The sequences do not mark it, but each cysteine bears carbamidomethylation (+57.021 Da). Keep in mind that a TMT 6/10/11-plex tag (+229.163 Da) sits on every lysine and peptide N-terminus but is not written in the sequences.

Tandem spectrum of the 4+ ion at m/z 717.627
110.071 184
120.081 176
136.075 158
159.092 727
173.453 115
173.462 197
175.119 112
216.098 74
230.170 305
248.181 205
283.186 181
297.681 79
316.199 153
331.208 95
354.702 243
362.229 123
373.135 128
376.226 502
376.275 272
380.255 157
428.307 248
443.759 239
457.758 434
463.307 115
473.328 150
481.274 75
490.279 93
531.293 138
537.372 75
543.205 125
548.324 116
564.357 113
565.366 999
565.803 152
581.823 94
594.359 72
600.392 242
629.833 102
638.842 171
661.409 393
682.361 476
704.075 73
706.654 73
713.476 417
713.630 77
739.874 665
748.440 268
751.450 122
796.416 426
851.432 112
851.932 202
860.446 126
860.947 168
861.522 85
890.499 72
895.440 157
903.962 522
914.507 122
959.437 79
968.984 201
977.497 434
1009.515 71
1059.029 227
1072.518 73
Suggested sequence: VVHWYFSQLDSNSSNDINKR (0.99)
PTMs: only the fixed ones | Chemical formula: C122[13C]8H197N33[15N]2O38 | Monoisotopic mass: 2866.4768 Da | Share of listed intensity explained: 65% | Bonds covered: 13 of 19 | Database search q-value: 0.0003 | Precursor neutral mass: 2866.479 Da
Assignments:
110.071 184 immonium H
120.081 176 immonium F
136.075 158 immonium Y
159.092 727 immonium W
173.453 115 none
173.462 197 none
175.119 112 y1
216.098 74 internal SQ
230.170 305 intact tag
248.181 205 none
283.186 181 b3(2+)
297.681 79 none
316.199 153 none
331.208 95 none
354.702 243 none
362.229 123 none
373.135 128 none
376.226 502 b4(2+)
376.275 272 none
380.255 157 y4(2+)
428.307 248 b2
443.759 239 none
457.758 434 b5(2+)
463.307 115 none
473.328 150 none
481.274 75 none
490.279 93 none
531.293 138 b6(2+)
537.372 75 a3
543.205 125 none
548.324 116 none
564.357 113 none
565.366 999 b3
565.803 152 b7-H2O(2+)
581.823 94 y8(2+)
594.359 72 none
600.392 242 none
629.833 102 b8-H2O(2+)
638.842 171 b8(2+)
661.409 393 none
682.361 476 y10(2+)
704.075 73 none
706.654 73 none
713.476 417 none
713.630 77 none
739.874 665 y11(2+)
748.440 268 none
751.450 122 b4
796.416 426 b11(2+)
851.432 112 y13-H2O(2+)
851.932 202 y13-NH3(2+)
860.446 126 y13(2+)
860.947 168 y13(2+)+i
861.522 85 none
890.499 72 none
895.440 157 none
903.962 522 y14(2+)
914.507 122 b5
959.437 79 none
968.984 201 y15-NH3(2+)
977.497 434 y15(2+)
1009.515 71 none
1059.029 227 y16(2+)
1072.518 73 none

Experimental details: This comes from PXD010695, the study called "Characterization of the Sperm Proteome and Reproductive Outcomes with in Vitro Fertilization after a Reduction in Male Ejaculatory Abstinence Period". This sample is of Homo sapiens origin. Sperm proteins digested with trypsin; label-free LC-MS/MS proteomics and analysis of lysine modifications (trimethyl, butyryl, propionyl, malonyl). Sample details: material: sperm from semen; clinical group: normal. The proteins had been digested by trypsin. The instrument in this experiment was Orbitrap Fusion; ions were fragmented by HCD.